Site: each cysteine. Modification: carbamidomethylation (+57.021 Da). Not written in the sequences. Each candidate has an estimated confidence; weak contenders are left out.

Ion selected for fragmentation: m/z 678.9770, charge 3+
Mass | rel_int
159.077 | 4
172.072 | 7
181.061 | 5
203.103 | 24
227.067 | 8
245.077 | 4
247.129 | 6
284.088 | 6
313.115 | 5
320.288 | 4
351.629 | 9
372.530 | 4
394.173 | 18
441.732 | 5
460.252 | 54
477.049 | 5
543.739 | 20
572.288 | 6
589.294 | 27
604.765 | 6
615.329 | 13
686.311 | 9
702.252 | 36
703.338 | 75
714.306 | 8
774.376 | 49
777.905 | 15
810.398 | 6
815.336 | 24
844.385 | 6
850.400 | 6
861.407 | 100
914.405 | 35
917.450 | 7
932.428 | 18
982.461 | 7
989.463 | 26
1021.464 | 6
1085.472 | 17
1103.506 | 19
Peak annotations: y2 +VE at 247.13; y4 +GR at 460.25; y5 +E at 589.29; y6 +N at 703.34; y7 +A at 774.38; y8 +S at 861.41; y10 +GA at 989.46; y11 +N at 1103.51; b2 +ED at 245.08; y6-NH3 at 686.31; y8-NH3 at 844.39; b2-H2O at 227.07; b3-H2O at 284.09; b6-H2O at 702.25; b6-H2O^2+ at 351.63; b7-H2O at 815.34; b8-H2O at 914.41; b9-CH4SO at 982.46; b10-H2O at 1085.47; internal AS at 159.08; internal NG at 172.07
Peptide call: EDGDM(ox)RLVNGASANEGRVE
Estimated probability: 99%
Other contenders: n/a
Mods: oxidation on M5
Elemental formula: C79H131N27O34S
Calculated monoisotopic mass: 2033.9072 Da
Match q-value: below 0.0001
Stretches of unproven order: E1-D2, G3-V8, G10-A11, G16-R17, V18-E19

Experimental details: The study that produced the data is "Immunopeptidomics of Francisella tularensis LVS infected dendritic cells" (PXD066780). A protease was not used on the sample before the peptides were measured. Instrument of acquisition: Q Exactive.